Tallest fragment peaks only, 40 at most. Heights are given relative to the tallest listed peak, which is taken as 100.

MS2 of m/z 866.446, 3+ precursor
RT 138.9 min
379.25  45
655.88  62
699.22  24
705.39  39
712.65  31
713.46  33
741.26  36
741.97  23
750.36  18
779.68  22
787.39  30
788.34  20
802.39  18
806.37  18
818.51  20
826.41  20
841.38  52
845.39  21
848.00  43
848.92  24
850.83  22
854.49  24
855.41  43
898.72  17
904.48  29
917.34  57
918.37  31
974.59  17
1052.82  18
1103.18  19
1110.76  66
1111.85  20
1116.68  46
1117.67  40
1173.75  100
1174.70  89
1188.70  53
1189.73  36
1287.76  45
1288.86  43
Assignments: y11 at 1173.75 | y11 13C at 1174.70 | y12^2+ at 655.88 | b6 at 917.34 | b9 at 1188.70 | y16^2+ at 841.38 | y10 at 1116.68 | b10 at 1287.76 | y3 at 379.25 | b10 13C at 1288.86 | y10 13C at 1117.67 | y13^2+ at 705.39 | b9 13C at 1189.73 | b12^2+ at 741.26 | b6 13C at 918.37 | y8 at 904.48 | b5 at 802.39 | b18^2+ at 1052.82 | y17^2+ at 898.72 | b7 at 974.59
Shortlist:
#1 [TMT6plex]-DITGWDGVDVHGPDVIVVDGFR [0.90]
Modifications: a TMT 6/10/11-plex tag on the N-terminus | Matched intensity: 62% | Source protein: Uncharacterized protein (PAPYR_6396, A0ABQ8UIH3) | Protein positions: 270-291 | Precursor neutral mass: 2596.316 Da | Order not fixed by the main ion series: D1-W5, V8-D9, P13-D14, V15-V18, G20-R22

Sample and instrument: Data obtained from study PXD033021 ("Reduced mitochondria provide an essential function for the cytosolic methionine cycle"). The sample comes from Paratrimastix pyriformis. Sample details: material: cells; tmt channels: differential centrifugation subcellular fractions (LOPIT). Cleavage enzyme: trypsin. MS/MS on Orbitrap Fusion, fragmentation by CID. The fragment scans are low resolution (about ±0.5 m/z).